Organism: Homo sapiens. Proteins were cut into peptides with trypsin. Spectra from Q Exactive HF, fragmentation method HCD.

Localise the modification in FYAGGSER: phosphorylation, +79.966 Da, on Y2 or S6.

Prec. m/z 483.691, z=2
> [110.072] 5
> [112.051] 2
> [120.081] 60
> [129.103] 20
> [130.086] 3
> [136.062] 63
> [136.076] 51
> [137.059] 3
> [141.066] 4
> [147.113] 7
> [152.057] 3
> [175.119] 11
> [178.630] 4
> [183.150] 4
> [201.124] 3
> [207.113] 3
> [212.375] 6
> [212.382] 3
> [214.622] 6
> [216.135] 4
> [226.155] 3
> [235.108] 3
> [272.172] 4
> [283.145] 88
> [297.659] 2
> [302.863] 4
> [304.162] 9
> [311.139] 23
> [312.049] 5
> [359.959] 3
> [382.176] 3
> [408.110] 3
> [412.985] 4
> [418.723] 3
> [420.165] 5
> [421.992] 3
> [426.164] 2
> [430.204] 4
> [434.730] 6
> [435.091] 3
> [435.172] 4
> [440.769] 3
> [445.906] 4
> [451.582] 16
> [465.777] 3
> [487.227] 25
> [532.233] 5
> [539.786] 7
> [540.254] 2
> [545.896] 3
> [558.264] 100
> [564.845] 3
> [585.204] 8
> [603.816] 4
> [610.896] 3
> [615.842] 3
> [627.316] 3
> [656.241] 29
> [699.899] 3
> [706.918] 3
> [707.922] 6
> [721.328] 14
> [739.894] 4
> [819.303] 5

The site is S6, and the peptide is written FYAGGS[+79.9663]ER. It is S6, and not Y2, that fits b2 at 311.139, y5 at 585.204 and y6 at 656.241.

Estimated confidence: 0.99
Fragment ions:
y1 +R: 175.119
y2 +E: 304.162
y5 +GGS[+79.9663]: 585.204
y6 +A: 656.241
y7 +Y: 819.303
b2 +FY: 311.139
b3 +A: 382.176
y4-H3PO4: 430.204
y5-H3PO4: 487.227
y6-H3PO4: 558.264
y7-H3PO4: 721.328
a2: 283.145
int. YA-CO: 207.113
int. YA: 235.108
imm(F): 120.081
imm(Y): 136.076